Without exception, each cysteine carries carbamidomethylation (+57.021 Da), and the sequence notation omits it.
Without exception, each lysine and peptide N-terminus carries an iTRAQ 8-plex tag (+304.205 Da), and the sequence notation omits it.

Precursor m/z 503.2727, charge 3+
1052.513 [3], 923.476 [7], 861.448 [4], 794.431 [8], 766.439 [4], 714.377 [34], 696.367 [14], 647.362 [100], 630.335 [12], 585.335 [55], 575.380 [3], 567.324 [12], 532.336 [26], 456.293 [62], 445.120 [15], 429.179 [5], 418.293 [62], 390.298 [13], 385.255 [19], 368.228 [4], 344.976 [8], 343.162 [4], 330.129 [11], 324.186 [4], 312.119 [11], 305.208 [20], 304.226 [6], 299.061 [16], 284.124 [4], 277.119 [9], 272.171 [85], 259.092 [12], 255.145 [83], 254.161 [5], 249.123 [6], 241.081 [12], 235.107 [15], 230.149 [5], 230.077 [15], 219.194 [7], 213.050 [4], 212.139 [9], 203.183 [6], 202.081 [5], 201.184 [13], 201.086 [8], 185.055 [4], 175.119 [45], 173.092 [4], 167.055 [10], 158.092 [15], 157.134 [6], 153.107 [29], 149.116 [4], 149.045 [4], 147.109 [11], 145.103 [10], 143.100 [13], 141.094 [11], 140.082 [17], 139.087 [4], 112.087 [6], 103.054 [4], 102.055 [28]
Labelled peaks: 647.362 (b3) | 272.171 (y2) | 255.145 (y2-NH3) | 418.293 (b1) | 456.293 (y4) | 585.335 (y5) | 175.119 (y1) | 714.377 (y6) | 102.055 (imm. E) | 532.336 (b2) | 305.208 (tag ion) | 385.255 (y3) | 158.092 (y1-NH3) | 230.077 (ND internal) | 696.367 (y6-H2O) | 390.298 (a1) | 259.092 (EE internal) | 567.324 (y5-H2O) | 241.081 (EE-H2O internal) | 630.335 (b3-NH3) | 330.129 (EEA internal) | 312.119 (EEA-H2O internal) | 277.119 (FE internal) | 794.431 (b4) | 201.086 (EA internal) | 923.476 (b5) | 249.123 (FE-CO internal) | 112.087 (imm. R-NH3) | 254.161 (y2-H2O) | 202.081 (ND-CO internal) | 861.448 (y7) | 766.439 (a4) | 368.228 (y3-NH3) | 173.092 (EA-CO internal) | 1052.513 (b6)
Call: INDFEEAIPR
Confidence in the match: confident
Other candidates: none close
Mods: only the fixed ones | Formula: C60[13C]7H106N17[15N]O21 | Theoretical neutral mass: 1506.7985 Da | Precursor error: -1.5 ppm | Share of listed intensity explained: 77% | Bond coverage: 9 of 9 | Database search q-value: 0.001 | From protein: Protein wntless homolog (Wls, Q6P689) | Position in protein: 74-83 | Precursor neutral mass: 1506.796 Da | Order not shown by the fragments: none

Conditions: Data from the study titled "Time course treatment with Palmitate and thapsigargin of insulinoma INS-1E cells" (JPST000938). The sample analysed here came from Rattus rattus. Experimental condition: material: INS-1E insulinoma cells; strain: INS-1E. Protein digestion was performed with trypsin. Instrument: LTQ Orbitrap Velos; fragmentation: HCD.